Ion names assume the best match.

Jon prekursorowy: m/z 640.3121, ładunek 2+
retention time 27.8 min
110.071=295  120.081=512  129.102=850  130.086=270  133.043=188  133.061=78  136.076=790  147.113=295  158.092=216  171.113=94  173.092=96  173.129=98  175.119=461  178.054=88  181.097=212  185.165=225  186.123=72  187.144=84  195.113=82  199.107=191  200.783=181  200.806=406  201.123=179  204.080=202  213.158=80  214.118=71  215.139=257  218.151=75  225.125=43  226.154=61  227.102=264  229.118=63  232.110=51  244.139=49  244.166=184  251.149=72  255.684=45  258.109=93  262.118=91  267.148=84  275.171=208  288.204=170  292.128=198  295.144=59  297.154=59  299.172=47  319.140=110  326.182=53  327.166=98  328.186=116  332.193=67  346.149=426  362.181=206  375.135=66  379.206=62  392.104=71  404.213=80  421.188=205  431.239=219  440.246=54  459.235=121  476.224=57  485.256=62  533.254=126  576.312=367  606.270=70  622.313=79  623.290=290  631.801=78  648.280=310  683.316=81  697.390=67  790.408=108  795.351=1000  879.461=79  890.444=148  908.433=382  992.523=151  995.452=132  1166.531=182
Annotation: 147.113: y1 +K; 218.151: y2 +A; 275.171: y3 +G; 404.213: y4 +E; 533.254: y5 +E; 648.280: y6 +D; 795.351: y7 +F; 908.433: y8 +L; 995.452: y9 +S; 1166.531: y11 +GN; 171.113: b2 +IG; 129.102: y1-18; 130.086: y1-17; 201.123: y2-17; 267.148: b3-18; 631.801: precursor-17(2+); 258.109: internal-EGA; 120.081: imm. F
Best hit: IGNSLFDEEGAK [confident, 99%]
Modified residues: none; Calculated monoisotopic mass: 1278.6092 Da; Mass error: +0.4 ppm; Bond coverage: 11 of 11; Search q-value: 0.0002; Organism: Apis mellifera; Order not shown by the fragments: none
Probable co-eluting peptide: C[+57.0215]AC[+57.0215]VDVPFGGAK [z=2] - 332.193: y4; 392.104: b3; 576.312: y6; 790.408: y8

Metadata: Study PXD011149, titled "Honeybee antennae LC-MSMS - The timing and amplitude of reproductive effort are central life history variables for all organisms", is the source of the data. The sample material stems from Apis mellifera. The enzyme used for digestion was trypsin. The experiment used Q Exactive as its mass spectrometer.